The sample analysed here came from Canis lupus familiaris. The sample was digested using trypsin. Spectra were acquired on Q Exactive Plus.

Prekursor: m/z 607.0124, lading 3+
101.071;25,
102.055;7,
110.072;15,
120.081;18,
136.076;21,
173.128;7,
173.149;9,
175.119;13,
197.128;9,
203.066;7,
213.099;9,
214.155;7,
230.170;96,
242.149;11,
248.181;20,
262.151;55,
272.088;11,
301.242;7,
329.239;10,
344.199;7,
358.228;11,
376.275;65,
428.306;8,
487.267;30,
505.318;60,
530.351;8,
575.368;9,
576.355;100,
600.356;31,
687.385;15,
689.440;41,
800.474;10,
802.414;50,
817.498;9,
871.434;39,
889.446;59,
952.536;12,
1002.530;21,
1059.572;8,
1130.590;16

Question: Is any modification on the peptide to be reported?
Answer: Yes, record a TMT 6/10/11-plex tag on the N-terminus, deamidation on N5 and a TMT 6/10/11-plex tag on K12.

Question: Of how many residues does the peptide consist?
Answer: 12 residues in total.

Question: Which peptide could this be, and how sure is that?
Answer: [TMT6plex]-QELSN[Deamidated]SLQIAEK[TMT6plex]
Confidence: 99%

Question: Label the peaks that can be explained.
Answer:
101.071,imm Q
102.055,imm E
203.066,int SN[Deamidated]
214.155,int LQ-CO
230.170,intact tag
242.149,int LQ
358.228,b1
376.275,y1
487.267,b2
505.318,y2
576.355,y3
600.356,b3
687.385,b4
689.440,y4
800.474,y5-NH3
802.414,b5
817.498,y5
871.434,b6-H2O
889.446,b6
1002.530,b7
1130.590,b8

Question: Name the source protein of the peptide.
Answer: Clusterin (CLU, P25473), residues 321 to 332.

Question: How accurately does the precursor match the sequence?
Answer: We calculate m/z 607.0120, so the error is +0.7 ppm.